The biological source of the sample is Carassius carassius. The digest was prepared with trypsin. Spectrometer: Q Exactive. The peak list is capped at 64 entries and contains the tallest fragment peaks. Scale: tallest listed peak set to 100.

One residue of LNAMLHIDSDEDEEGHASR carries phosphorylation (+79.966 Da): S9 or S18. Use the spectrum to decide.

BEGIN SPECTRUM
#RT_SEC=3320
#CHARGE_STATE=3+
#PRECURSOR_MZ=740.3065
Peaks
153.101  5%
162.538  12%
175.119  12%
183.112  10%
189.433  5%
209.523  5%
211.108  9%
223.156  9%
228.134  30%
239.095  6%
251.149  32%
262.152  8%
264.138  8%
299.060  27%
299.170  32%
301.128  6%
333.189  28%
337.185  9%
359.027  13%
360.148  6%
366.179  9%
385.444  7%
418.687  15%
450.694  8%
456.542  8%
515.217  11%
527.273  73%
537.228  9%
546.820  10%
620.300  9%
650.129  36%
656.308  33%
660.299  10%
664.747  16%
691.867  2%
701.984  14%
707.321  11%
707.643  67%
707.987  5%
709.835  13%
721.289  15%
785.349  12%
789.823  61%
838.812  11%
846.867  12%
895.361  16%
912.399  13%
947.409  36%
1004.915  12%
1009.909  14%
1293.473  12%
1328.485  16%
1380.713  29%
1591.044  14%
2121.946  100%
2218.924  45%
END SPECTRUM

Fits S9, not S18: y3 at 333.189, y5 at 527.273 and y6 at 656.308. The modification lies on S9, hence LNAMLHIDS[Phospho]DEDEEGHASR.

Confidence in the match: 99%
Peak assignments:
527.273 y5
707.643 p-98^3+
789.823 y14-98^2+
947.409 y17-98^2+
656.308 y6
299.170 b3
251.149 LH internal
228.134 b2
333.189 y3
1328.485 y12-98
895.361 y15^2+
664.747 y12-98^2+
721.289 y13-98^2+
785.349 y7
175.119 y1
515.217 y9^2+
838.812 y14^2+
223.156 LH-28 internal
211.108 b2-17
366.179 HID internal
262.152 y2
264.138 y5^2+
450.694 y8^2+